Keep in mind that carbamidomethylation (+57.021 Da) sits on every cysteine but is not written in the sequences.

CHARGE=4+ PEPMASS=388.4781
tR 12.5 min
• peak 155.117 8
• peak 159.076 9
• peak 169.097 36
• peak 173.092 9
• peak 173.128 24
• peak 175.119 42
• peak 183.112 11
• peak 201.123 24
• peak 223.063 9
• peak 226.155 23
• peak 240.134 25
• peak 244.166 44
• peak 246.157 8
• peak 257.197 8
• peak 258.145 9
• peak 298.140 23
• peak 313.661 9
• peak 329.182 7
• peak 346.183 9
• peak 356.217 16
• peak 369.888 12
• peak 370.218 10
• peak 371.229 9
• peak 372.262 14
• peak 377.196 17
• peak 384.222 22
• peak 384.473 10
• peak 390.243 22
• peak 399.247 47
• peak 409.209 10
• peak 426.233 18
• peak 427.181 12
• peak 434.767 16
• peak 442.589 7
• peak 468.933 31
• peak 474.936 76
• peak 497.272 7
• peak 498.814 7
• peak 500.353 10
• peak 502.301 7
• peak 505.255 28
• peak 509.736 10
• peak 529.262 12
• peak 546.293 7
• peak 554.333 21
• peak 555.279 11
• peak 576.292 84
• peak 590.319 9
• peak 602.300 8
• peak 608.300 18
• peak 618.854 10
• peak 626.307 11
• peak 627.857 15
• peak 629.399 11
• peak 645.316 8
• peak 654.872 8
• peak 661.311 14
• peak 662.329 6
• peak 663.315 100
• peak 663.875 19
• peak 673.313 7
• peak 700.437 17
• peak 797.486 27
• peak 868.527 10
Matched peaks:
m/z 244.17: y2 +PK
m/z 372.26: y3 +K
m/z 500.35: y4 +K
m/z 629.40: y5 +E
m/z 700.44: y6 +A
m/z 797.49: y7 +P
m/z 399.25: y7 2+
m/z 868.53: y8 +A
m/z 434.77: y8 2+
m/z 498.81: y9 2+ +K
m/z 627.86: y11 2+ +EE
m/z 442.59: y12 3+ +A
m/z 474.94: y13 3+ +P
m/z 226.16: b2 +KP
m/z 426.23: b4 +AE
m/z 555.28: b5 +E
m/z 590.32: b11 2+
m/z 468.93: b13 3+ +KP
m/z 390.24: y7-H2O 2+
m/z 554.33: y10-H2O 2+
m/z 618.85: y11-H2O 2+
m/z 409.21: b4-NH3
m/z 384.22: prec-NH3 4+
m/z 169.10: PA internal
m/z 240.13: APA internal
m/z 257.20: KK internal
m/z 258.15: EK internal
m/z 298.14: PAE internal
m/z 329.18: EKA internal
m/z 427.18: PAEE internal
m/z 384.47: prec-NH3 4+ isotope
Match: KPAEEKAPAEKKPK
Reliability: confident
Formula: C69H119N19O21
Precursor error: +0.3 ppm
Share of listed intensity explained: 51%
Bonds covered: 13 of 13
Neutral mass: 1549.883 Da

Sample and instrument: The sample derives from Nicotiana benthamiana. Sample conditions: material: leaf. Digestion of the proteins employed trypsin. The spectra come from Q Exactive, and fragmentation was by HCD.